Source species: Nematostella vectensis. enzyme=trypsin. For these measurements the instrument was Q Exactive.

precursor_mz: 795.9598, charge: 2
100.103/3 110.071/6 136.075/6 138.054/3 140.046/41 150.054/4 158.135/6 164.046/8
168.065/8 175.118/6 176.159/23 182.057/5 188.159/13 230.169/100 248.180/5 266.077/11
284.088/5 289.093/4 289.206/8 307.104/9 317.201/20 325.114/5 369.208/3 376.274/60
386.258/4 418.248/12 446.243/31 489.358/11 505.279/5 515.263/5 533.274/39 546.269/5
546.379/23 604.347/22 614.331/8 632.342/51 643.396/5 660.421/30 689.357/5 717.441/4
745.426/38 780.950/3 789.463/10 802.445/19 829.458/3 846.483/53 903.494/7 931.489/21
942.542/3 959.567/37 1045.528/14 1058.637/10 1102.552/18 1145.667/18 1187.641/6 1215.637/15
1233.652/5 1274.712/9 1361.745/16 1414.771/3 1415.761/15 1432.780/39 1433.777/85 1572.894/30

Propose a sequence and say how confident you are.
* (tmt)-SESVLGENGLK(tmt), probability 0.99

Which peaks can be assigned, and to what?
- tag ion, 230.17
- y(1), 376.27
- y(6), 846.48
- b(4), 632.34
- b(3), 533.27
- b(5), 745.43
- y(7), 959.57
- b(2), 446.24
- y(4), 660.42
- y(3), 546.38
- a(4), 604.35
- b(7), 931.49
- b(1), 317.20
- b(6), 802.45
- b(9), 1102.55
- y(9), 1145.67
- b(10), 1215.64
- b(8), 1045.53
- a(2), 418.25
- y(2), 489.36
- y(8), 1058.64
- y(5), 789.46
- y(10), 1274.71
- b(4)-H2O, 614.33
- a(1), 289.21
- a(7), 903.49
- a(10), 1187.64
- a(3), 505.28
- y(4)-NH3, 643.40
- b(3)-H2O, 515.26
- y(7)-NH3, 942.54
- y(6)-NH3, 829.46

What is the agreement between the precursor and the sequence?
Taking 795.9588 as the calculated m/z, the error equals +1.3 ppm.

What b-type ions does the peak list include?
b1, b2, b3, b4, b5, b6, b7, b8, b9 and b10.

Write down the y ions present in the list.
y1, y2, y3, y4, y5, y6, y7, y8, y9 and y10.

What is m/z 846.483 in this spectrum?
The ion y(6) gives the peak at m/z 846.483; it corresponds to the last 6 residues (GENGLK), charge 1+.